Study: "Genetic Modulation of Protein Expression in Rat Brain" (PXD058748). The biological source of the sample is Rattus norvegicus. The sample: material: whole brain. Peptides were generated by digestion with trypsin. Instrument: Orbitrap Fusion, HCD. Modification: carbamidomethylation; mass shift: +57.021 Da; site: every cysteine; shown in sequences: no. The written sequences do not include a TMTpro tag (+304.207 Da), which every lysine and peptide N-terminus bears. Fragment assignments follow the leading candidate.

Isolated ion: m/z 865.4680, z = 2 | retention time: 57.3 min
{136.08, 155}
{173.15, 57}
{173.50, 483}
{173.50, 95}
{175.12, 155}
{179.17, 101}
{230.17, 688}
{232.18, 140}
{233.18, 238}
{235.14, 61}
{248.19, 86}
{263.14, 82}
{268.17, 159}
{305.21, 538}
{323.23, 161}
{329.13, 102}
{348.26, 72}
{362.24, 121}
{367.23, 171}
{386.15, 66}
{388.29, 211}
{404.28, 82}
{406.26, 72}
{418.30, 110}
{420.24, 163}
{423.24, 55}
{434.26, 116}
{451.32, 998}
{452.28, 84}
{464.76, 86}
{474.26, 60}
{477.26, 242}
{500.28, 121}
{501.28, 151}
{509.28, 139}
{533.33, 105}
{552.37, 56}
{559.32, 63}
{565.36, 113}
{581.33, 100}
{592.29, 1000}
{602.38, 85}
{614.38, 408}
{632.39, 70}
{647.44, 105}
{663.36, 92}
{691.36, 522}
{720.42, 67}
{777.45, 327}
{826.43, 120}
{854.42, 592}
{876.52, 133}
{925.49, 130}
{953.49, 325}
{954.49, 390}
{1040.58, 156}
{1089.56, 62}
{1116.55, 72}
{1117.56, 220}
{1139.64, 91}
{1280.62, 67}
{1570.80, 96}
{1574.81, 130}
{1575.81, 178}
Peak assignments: {"y1": 451.32, "y2": 614.38, "y3": 777.45, "y4": 876.52, "b1": 362.24, "b2": 477.26, "b3": 592.29, "b4": 691.36, "b5": 854.42, "b6": 953.49, "b7": 1116.55, "a4": 663.36, "a5": 826.43, "a6": 925.49, "immonium Y": 136.08, "intact tag": 305.21, "b6 isotope": 954.49}
Best match: GDDVYVYYK (0.99)
PTMs: only the fixed ones
Explained intensity: 50%
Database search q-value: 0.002